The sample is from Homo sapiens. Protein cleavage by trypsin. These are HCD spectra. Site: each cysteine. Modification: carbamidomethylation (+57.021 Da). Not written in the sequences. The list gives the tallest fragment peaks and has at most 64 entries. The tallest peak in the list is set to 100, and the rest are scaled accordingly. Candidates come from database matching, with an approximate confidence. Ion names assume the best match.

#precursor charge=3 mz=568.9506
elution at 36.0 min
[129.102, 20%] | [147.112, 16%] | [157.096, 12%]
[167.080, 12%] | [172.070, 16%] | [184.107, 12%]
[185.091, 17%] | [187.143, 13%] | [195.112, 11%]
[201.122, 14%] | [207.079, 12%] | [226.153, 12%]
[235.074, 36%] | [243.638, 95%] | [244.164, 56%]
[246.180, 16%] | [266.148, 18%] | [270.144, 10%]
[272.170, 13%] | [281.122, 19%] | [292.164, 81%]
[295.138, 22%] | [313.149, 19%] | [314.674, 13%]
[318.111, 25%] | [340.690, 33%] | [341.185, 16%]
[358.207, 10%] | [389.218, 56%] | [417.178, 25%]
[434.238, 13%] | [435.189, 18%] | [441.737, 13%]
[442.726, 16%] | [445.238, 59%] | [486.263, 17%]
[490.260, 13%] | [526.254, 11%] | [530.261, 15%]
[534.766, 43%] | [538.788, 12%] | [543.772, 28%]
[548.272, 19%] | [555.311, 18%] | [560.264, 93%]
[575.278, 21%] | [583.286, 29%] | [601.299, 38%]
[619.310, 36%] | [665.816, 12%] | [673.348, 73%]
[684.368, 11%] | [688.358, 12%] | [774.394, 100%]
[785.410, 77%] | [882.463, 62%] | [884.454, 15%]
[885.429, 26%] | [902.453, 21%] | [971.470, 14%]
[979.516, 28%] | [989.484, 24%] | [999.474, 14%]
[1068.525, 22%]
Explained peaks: y1 at 147.112 | y2 at 244.164 | y3 at 358.207 | y4 at 445.238 | y5 at 560.264 | y6 at 673.348 | y7 at 774.394 | y8 at 902.453 | y9 at 989.484 | y10++ at 543.772 | b2 at 235.074 | b4 at 435.189 | b5 at 548.272 | b6 at 619.310 | y1-H2O at 129.102 | y2-H2O at 226.153 | y8-NH3 at 885.429 | y8-H2O++ at 442.726 | y9-H2O at 971.470 | y10-H2O at 1068.525 | y10-H2O++ at 534.766 | b3-H2O at 318.111 | b4-H2O at 417.178 | b5-H2O at 530.261 | b6-CH4SO at 555.311 | b6-H2O at 601.299 | a2 at 207.079 | internal PS-CO at 157.096 | internal PS-H2O at 167.080 | internal PS at 185.091 | internal TV at 201.122 | internal PSQ-H2O at 295.138 | internal PSQ at 313.149
Proposed sequence: M[Oxidation]STVLAPSQTLDSNPK, 99%
PTMs: oxidation on M1; Elemental formula: C71H121N19O27S; Share of listed intensity explained: 55%; Cleavages seen: 13 of 15; Species: Homo sapiens